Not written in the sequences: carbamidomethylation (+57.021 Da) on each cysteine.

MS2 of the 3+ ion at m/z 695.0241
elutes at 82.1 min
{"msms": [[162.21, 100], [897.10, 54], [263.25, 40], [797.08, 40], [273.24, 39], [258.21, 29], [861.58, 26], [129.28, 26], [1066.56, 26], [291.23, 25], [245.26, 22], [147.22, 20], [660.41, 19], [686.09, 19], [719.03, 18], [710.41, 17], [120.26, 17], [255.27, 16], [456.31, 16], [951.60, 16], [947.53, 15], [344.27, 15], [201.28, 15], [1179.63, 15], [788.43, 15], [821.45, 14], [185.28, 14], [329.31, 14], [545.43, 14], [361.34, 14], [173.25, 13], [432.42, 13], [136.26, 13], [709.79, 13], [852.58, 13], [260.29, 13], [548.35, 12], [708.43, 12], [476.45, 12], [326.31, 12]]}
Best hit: [Acetyl]-FTAEGVQEIDYKDIATLK, 75%
Interpreted peaks:
162.21: a1
897.10: y16^2
263.25: a2
797.08: y14^2
273.24: y5^2
861.58: y15^2
1066.56: y9
291.23: b2
147.22: y1
660.41: y6
719.03: y12^2
951.60: y8
947.53: y17^2
344.27: y3-NH3 or b3-H2O
1179.63: y10
788.43: y7
545.43: y5
361.34: y3
432.42: y4
852.58: y15-H2O^2
260.29: y2
548.35: b5
476.45: y8^2

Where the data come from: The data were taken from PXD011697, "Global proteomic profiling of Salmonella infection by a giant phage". Sample source (organism): Salmonella phage SPN3US. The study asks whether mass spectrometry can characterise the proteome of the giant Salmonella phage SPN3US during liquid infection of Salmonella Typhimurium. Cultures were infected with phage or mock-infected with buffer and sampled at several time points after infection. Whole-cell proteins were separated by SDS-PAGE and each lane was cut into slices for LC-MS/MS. Sample conditions: material: cells; medium: M9CA medium with glucose. Protein digestion was performed with trypsin. The mass spectrometer was Orbitrap Fusion Lumos. Low-resolution MS/MS; allow 0.5 m/z on fragment masses.